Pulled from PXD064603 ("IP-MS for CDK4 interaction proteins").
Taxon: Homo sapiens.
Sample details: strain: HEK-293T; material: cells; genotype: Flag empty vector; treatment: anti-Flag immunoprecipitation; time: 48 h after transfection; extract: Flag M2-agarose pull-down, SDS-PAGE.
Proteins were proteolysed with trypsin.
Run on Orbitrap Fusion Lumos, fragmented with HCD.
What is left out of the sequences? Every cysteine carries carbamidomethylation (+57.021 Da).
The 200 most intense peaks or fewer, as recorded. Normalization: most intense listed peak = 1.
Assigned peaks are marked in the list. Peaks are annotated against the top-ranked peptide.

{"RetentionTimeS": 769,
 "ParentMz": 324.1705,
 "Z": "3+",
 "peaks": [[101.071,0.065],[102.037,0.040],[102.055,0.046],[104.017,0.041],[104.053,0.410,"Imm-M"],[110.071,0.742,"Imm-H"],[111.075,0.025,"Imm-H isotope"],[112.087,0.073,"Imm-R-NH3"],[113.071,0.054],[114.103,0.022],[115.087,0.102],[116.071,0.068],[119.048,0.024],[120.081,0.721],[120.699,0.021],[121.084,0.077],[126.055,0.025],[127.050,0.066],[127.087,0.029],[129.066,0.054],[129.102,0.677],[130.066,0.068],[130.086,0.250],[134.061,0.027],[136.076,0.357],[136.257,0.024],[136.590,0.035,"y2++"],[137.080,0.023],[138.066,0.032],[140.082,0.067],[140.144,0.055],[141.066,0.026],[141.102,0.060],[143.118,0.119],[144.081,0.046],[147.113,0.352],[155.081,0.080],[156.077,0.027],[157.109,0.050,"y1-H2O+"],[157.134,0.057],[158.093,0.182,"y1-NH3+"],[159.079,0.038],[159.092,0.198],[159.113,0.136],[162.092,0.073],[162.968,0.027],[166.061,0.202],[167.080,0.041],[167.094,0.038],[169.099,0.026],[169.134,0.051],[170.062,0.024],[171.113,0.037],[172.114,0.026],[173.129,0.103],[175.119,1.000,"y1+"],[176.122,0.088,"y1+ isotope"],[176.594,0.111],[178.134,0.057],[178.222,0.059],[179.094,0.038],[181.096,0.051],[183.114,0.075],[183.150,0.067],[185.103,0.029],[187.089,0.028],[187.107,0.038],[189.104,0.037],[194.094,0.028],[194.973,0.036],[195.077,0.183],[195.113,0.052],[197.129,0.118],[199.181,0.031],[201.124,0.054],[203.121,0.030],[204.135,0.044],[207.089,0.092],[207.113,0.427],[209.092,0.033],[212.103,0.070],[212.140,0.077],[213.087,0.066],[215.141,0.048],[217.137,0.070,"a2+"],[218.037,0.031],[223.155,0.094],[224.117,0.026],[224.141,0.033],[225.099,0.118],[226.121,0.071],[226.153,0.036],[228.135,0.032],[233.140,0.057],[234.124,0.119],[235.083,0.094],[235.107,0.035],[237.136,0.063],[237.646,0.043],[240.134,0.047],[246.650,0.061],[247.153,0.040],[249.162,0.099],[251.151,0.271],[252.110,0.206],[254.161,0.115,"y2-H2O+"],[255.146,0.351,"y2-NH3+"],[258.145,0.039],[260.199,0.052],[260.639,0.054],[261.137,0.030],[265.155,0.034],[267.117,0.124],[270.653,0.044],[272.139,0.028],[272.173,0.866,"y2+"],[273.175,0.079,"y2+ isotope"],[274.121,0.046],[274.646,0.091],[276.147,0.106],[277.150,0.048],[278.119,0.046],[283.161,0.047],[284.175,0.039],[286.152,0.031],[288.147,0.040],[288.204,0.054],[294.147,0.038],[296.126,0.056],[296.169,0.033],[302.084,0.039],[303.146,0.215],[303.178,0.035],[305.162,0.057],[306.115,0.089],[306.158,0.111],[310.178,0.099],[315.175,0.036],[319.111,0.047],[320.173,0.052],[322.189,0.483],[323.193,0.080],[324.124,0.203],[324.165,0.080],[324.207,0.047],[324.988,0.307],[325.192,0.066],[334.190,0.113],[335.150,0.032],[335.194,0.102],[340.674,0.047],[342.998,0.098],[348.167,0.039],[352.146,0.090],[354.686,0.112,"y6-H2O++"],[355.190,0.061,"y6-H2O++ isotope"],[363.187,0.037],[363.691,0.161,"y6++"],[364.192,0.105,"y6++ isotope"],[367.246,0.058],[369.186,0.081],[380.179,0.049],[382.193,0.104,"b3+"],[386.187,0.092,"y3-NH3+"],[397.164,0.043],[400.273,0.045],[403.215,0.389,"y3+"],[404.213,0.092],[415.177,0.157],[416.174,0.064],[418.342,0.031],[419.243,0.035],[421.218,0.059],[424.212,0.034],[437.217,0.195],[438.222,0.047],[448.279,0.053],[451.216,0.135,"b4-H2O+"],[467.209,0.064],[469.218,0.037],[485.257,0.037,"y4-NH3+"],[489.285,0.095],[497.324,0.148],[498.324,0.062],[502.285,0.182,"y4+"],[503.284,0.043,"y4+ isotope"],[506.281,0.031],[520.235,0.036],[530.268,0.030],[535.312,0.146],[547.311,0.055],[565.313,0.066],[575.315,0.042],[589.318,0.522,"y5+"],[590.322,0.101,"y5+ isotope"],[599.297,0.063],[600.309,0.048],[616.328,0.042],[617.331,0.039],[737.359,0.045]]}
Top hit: MIHSVMPR
Reliability: 99%
Also possible: none in contention
Calculated mass: 969.4888 Da
Mass error: +0.9 ppm
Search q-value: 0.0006
Protein: Adenylate cyclase type 9 (ADCY9, O60503)
Position in protein: 333-340
Stretches of unproven order: M1-I2